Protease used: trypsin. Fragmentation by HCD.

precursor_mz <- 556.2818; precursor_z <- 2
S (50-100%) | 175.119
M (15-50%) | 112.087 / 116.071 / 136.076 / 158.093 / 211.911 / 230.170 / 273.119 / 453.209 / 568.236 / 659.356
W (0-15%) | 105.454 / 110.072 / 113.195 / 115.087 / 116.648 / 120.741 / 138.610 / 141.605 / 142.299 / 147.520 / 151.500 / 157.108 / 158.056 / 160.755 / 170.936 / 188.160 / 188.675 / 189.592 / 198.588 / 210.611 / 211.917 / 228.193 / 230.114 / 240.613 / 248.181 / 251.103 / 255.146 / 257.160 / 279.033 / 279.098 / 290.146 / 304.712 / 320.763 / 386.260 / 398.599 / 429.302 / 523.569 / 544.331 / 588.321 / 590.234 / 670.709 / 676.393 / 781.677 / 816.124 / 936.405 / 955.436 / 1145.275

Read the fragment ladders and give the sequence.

Precursor neutral mass is 1110.549 Da (m/z 556.2818, charge state 2+).

In the y series, reading runs from the C-terminus and begins at water plus a proton (19.018):
y1 175.119: +156.101 = R
y2 290.146: +115.027 = D
y3 453.209: +163.063 = Y
y4 568.236: +115.027 = D
Delta mass, final y ion to intact peptide (MH+): 543.32 = a gap that may be K(+229.16) + W (this step gives no order)

Beginning at a proton (1.007), read the b ions from the N-terminus:
b2 429.302: +428.295 = a gap that may be A + K(+229.16) (this step gives no order)
b3 544.331: +115.029 = D
b4 659.356: +115.025 = D
Last b ion to MH+ minus water: 434.19 = an unassigned stretch

Partial sequence: [428.295]DDYDR.

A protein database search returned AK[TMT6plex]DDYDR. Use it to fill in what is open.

428.295 = AK[TMT6plex] (calculated 428.295)
Calculated mass 1110.551 Da; observed 1110.549 Da.

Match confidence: 0.98
Fragment annotation: {"175.119": "y1", "136.076": "immonium Y", "230.170": "tag ion", "453.209": "y3", "659.356": "b4", "273.119": "y2-NH3", "568.236": "y4", "158.093": "y1-NH3", "112.087": "immonium R-NH3", "279.098": "int(DY)", "290.146": "y2", "544.331": "b3", "429.302": "b2", "251.103": "int(DY-CO)", "588.321": "int(K[TMT6plex]DD)", "157.108": "y1-H2O"}